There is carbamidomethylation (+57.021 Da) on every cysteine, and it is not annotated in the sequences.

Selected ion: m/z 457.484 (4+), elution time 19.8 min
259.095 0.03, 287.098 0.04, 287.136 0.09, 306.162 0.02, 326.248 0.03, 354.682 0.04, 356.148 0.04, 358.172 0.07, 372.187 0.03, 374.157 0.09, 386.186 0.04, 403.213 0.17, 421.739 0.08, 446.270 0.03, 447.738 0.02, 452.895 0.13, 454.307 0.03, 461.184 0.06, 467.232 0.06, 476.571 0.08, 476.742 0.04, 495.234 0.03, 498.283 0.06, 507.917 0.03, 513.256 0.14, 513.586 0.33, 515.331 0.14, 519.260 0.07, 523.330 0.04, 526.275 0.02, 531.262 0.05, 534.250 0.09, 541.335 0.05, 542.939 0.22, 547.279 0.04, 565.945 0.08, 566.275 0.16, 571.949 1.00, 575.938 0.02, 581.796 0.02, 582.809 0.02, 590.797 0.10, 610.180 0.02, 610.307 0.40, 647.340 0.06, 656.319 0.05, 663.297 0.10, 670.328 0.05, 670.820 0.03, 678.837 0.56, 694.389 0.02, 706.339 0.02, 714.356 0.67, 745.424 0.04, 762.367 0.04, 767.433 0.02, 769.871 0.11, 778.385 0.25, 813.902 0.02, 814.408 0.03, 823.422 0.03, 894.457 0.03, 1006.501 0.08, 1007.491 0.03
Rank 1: ISAQAHGRPFVEMPMR
Estimated probability: 99%
PTMs: none
Chemical formula: C79H127N25O21S2
Theoretical neutral mass: 1825.9080 Da
Explained intensity: 66%
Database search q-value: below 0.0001
From protein: Histidinol-phosphate aminotransferase (hisC, Q1D556)
Observed mass: 1825.907 Da
Annotation: 287.136 -> internal SAQ | 306.162 -> y2 | 358.172 -> internal SAQA | 386.186 -> y3-NH3 | 403.213 -> y3 | 452.895 -> y11+++ | 476.571 -> y12+++ | 495.234 -> y8-NH3++ | 519.260 -> y13+++ | 534.250 -> y4 | 542.939 -> y14+++ | 571.949 -> y15+++ | 581.796 -> y9++ | 610.307 -> y10++ | 647.340 -> b12++ | 663.297 -> y5 | 670.328 -> y11-NH3++ | 678.837 -> y11++ | 714.356 -> y12++ | 762.367 -> y6 | 769.871 -> y13-NH3++ | 778.385 -> y13++ | 813.902 -> y14++ | 814.408 -> y14++ 13C

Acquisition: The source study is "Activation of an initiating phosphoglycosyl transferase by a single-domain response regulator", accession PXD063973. Source species: Myxococcus xanthus DK 1622. Conditions of this sample: strain: DK1622 background; material: cells. The peptides result from digestion with trypsin. Fragmentation by HCD; spectra measured on Orbitrap Exploris 480.